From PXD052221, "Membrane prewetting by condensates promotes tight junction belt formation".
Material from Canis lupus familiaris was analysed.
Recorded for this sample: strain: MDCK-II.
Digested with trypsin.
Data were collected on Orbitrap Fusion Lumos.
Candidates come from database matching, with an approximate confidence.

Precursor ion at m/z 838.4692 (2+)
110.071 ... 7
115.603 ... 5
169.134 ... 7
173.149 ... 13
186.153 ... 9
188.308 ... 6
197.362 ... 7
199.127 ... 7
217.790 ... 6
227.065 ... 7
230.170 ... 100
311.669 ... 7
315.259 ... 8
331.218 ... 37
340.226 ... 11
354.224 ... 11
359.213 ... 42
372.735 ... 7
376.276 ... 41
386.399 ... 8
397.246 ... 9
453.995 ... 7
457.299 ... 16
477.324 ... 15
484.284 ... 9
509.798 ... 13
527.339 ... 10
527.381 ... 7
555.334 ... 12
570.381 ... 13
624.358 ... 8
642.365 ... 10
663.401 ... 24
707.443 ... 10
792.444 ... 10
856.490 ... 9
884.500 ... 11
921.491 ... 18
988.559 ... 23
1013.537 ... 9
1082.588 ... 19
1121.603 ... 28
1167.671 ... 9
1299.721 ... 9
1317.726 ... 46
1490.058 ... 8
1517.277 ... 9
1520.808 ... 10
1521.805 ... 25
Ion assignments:
376.28  y1 +K[TMT6plex]
477.32  y2 +T
663.40  y3 +W
792.44  y4 +E
921.49  y5 +E
1121.60  y7 +SL
1317.73  y9 +PV
359.21  b1 +[TMT6plex]-E
555.33  b3 +PV
642.37  b4 +S
884.50  b6 +LE
1013.54  b7 +E
1299.72  y9-H2O
624.36  b4-H2O
331.22  a1
527.34  a3
397.25  internal PVSL
230.17  intact tag
Match: [TMT6plex]-EPVSLEEWTK[TMT6plex] - 99%
Molecular formula: C71[13C]8H124N14[15N]2O23; Theoretical neutral mass: 1674.9234 Da; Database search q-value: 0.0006; From protein: TBC1 domain family member 15 (TBC1D15, A0A8C0MBQ4); Residues: 315-324; Observed mass: 1674.924 Da